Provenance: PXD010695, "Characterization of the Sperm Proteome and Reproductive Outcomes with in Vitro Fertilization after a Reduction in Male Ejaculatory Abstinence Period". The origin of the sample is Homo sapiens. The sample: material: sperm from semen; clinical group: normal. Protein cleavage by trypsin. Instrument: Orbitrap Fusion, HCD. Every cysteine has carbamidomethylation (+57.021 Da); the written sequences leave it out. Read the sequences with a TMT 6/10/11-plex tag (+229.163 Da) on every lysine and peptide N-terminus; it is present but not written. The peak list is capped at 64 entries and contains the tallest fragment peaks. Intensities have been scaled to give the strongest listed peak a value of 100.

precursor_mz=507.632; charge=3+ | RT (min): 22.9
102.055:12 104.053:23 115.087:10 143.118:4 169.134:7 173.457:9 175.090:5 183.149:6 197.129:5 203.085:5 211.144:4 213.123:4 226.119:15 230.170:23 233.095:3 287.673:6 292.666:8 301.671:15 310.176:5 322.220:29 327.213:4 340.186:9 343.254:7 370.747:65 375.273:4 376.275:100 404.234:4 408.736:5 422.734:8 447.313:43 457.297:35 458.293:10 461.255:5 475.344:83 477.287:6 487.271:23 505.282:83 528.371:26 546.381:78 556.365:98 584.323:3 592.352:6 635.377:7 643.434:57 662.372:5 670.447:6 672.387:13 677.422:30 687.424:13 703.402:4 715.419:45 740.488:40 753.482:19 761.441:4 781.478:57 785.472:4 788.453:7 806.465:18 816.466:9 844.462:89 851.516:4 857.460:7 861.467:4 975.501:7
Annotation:
y1: 376.28
y2: 475.34
y3: 546.38
y4: 677.42
y5: 806.47
b2: 404.23
b3: 505.28
b5: 715.42
b6: 844.46
b7: 975.50
y3-H2O: 528.37
y5-H2O: 788.45
b3-H2O: 487.27
b4-H2O: 584.32
a3: 477.29
a5: 687.42
a6: 816.47
int MA-CO: 175.09
int PI-CO: 183.15
int MA: 203.09
int PI: 211.14
int PIE: 340.19
imm E: 102.06
imm M: 104.05
tag ion: 230.17
Leading candidate: SSTPIEMAVK
Estimated confidence: 99%
PTMs: only the fixed ones
Matched intensity: 53%
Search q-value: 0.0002
Neutral mass: 1519.874 Da
Order taken from the database: S1-S2, P4-I5
Probably mixed in: LNVPQPPVAK (3+, m/z 507.66): y2 447.31, b2 457.30, b3 556.37, y4 643.43, y5 740.49, b5 781.48